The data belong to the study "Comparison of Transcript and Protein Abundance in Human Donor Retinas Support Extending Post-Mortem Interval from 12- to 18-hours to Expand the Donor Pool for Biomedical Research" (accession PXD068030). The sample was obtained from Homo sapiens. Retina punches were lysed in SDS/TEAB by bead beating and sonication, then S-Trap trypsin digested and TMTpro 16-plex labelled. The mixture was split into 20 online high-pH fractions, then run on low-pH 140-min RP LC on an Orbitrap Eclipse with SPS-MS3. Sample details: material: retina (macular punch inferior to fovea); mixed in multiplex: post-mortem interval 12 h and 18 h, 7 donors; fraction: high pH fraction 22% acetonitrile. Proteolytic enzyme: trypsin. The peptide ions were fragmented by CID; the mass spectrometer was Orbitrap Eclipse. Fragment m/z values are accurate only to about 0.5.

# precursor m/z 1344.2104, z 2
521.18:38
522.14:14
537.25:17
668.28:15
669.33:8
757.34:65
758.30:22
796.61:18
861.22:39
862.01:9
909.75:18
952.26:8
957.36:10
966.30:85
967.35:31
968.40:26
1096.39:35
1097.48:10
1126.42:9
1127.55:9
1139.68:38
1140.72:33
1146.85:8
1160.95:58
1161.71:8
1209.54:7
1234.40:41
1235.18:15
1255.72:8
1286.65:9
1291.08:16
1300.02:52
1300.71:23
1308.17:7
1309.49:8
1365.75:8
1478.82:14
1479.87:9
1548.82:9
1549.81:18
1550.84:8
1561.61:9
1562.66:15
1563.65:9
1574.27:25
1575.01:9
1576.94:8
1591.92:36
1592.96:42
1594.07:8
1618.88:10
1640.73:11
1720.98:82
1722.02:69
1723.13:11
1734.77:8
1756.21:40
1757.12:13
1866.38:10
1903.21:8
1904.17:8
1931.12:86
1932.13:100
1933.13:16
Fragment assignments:
  521.18 b2
  522.14 b2 iso1
  757.34 y6
  758.30 y6 iso1
  796.61 b9²⁺
  861.22 b10²⁺
  909.75 b11²⁺
  966.30 b12²⁺
  1096.39 y9
  1097.48 y9 iso1
  1139.68 b5
  1140.72 b5 iso1
  1209.54 y10
  1234.40 b16²⁺
  1365.75 b7
  1478.82 b8
  1479.87 b8 iso1
  1548.82 y13
  1591.92 b9
  1592.96 b9 iso1
  1720.98 b10
  1722.02 b10 iso1
  1903.21 a12
  1931.12 b12
  1932.13 b12 iso1
Plausible peptides:
#1 [TMTpro]-TN[Deamidated]GK[TMTpro]EPELLEPIPYEFMA (prob. 95%)
Modified residues: a TMTpro tag on the N-terminus, deamidation on N2 and a TMTpro tag on K4
Chemical formula: C111[13C]14H193N21[15N]4O37S
Theoretical neutral mass: 2686.4061 Da
Precursor error: +0.1 ppm
Backbone bonds with an ion: 9 of 17
Species: Homo sapiens